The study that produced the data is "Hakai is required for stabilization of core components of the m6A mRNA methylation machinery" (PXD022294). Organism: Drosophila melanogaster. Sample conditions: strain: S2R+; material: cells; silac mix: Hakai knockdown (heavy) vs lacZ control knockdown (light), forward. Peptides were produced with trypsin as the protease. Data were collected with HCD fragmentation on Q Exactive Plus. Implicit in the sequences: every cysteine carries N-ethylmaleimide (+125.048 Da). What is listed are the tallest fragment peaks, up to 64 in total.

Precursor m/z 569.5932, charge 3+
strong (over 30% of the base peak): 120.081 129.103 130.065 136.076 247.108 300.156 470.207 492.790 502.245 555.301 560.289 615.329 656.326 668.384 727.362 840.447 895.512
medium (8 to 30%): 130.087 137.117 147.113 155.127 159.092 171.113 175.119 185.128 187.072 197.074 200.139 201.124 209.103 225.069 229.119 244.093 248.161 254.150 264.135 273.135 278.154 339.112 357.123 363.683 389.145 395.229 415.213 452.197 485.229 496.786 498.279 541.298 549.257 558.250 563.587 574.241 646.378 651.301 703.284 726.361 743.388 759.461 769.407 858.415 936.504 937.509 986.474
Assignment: QYNWEQDQISHMK (firm, 99%)
Calculated mass: 1705.7519 Da
Precursor mass error: +3.5 ppm
Share of listed intensity explained: 30%
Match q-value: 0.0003
Measured neutral mass: 1705.758 Da
Order not fixed by the main ion series: Q1-N3, W4-E5
Peak annotations: y1 (147.113); y2 (278.154); y3 (415.213); y4 (502.245); y5 (615.329); y6 (743.388); y7 (858.415); y8 (986.474); y10++ (651.301); y1-H2O (129.103); y1-NH3 (130.087); y6-NH3 (726.361); y6-NH3++ (363.683); y8-NH3++ (485.229); y9-H2O++ (549.257); b3-NH3 (389.145); b4-H2O (574.241); b5-H2O (703.284); a2 (264.135); precursor-H2O+++ (563.587); Y immonium (136.076); W immonium (159.092)